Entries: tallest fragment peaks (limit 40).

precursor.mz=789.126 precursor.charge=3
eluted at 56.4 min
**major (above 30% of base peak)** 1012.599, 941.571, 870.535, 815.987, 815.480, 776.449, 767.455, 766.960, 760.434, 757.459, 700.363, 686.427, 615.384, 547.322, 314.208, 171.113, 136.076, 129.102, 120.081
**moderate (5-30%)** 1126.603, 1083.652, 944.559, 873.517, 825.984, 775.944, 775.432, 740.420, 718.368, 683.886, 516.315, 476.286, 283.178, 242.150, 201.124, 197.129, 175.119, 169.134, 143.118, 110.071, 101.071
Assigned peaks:
175.119  y1 +R
516.315  y4 +EVI
615.384  y5 +V
686.427  y6 +A
757.459  y7 +A
870.535  y8 +L
941.571  y9 +A
1083.652  y11 +AA
766.960  y16++
815.480  y17++ +P
201.124  b2 +SL
314.208  b3 +I
740.420  y7-NH3
718.368  b7-H2O
143.118  int(AV-CO)
171.113  int(AV)
242.150  int(AAV)
476.286  int(PPPAL)
547.322  int(PPPALA)
136.076  Imm-Y
767.455  y16++ iso1
815.987  y17++ iso1
Top candidate: SLIYSTAPPPALAAAALAAVEVIR (0.99)
Modifications: none
Theoretical neutral mass: 2364.3417 Da
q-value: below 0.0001
Measured neutral mass: 2364.356 Da

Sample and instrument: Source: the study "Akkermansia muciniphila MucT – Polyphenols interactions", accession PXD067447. Species of origin: Akkermansia muciniphila ATCC BAA-835. Proteins were digested with trypsin. The peptide ions were fragmented by HCD; the mass spectrometer was Orbitrap Exploris 480.